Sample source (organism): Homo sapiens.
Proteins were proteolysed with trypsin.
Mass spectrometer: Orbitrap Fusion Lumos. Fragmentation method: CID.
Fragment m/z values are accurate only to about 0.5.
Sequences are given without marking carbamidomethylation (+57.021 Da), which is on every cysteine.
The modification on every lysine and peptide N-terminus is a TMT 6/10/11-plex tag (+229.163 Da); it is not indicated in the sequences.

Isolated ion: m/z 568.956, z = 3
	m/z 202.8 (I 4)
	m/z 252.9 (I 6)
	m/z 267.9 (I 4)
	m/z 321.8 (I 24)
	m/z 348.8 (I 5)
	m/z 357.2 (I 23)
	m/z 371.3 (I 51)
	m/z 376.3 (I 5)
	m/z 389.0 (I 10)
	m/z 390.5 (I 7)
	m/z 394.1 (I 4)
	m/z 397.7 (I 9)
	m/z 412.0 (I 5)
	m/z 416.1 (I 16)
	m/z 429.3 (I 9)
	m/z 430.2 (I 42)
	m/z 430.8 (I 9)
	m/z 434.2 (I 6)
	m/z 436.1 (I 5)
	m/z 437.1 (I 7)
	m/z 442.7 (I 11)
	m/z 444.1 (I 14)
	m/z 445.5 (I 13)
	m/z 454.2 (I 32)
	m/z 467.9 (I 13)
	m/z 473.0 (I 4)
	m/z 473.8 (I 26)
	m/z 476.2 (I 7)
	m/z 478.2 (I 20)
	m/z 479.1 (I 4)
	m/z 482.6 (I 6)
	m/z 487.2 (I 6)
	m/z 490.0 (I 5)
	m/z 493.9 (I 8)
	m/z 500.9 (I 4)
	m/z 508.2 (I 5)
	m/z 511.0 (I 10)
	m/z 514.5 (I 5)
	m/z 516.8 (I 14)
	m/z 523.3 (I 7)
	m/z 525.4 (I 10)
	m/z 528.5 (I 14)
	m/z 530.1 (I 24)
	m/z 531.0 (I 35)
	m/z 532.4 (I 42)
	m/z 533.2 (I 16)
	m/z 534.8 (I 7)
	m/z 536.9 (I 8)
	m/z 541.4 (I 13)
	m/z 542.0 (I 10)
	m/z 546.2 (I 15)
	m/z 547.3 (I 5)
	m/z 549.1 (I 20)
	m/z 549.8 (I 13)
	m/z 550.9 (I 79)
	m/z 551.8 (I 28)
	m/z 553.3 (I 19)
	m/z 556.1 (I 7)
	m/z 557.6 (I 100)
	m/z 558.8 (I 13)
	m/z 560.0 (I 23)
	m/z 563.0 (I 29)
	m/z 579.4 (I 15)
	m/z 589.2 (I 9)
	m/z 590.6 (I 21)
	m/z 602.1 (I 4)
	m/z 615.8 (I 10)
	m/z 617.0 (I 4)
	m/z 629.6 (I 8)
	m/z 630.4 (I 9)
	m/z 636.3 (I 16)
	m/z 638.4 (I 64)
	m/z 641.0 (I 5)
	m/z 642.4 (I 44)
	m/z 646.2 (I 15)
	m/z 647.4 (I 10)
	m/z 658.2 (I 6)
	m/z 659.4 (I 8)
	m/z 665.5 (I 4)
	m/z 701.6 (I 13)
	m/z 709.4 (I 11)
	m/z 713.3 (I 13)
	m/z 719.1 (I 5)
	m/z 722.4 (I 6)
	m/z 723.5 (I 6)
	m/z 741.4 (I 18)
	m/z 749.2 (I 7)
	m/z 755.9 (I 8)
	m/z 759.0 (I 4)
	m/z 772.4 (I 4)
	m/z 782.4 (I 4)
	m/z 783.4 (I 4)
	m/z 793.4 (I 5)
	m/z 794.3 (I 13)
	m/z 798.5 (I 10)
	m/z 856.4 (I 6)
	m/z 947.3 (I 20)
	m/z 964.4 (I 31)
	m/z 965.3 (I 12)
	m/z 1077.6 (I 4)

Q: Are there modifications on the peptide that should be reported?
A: Yes. To report: oxidation on M8.

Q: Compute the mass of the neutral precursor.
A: Applying (m/z − 1.00728) × 3 yields 1703.846 Da.

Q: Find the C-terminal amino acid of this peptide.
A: R = arginine.

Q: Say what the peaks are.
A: 430.2 y4; 646.2 y6; 793.4 y7; 397.7 y7++; 454.2 y8++; 964.4 y9; 482.6 y9++; 532.4 y10++; 589.2 y11++; 642.4 b4; 741.4 b5; 371.3 b5++; 798.5 b6; 530.1 b8++; 638.4 b10++; 722.4 b12++; 947.3 y9-NH3; 723.5 b5-H2O; 713.3 b12-H2O++ or a5; 563.0 precursor-H2O+++; 965.3 y9 13C

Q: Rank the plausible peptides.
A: AVQNVGNM(ox)DTPASR (very high)

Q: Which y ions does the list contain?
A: y4, y6, y7, y8, y9, y10 and y11.

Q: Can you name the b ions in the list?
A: b4, b5, b6, b8, b10 and b12.

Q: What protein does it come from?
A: Ras GTPase-activating protein 4 (RASA4, O43374), residues 506 to 519 (other genes whose proteins hold it: 1).

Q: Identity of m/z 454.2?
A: You are looking at y8++ at m/z 454.2, which corresponds to the last 8 residues (NMDTPASR), charge 2+.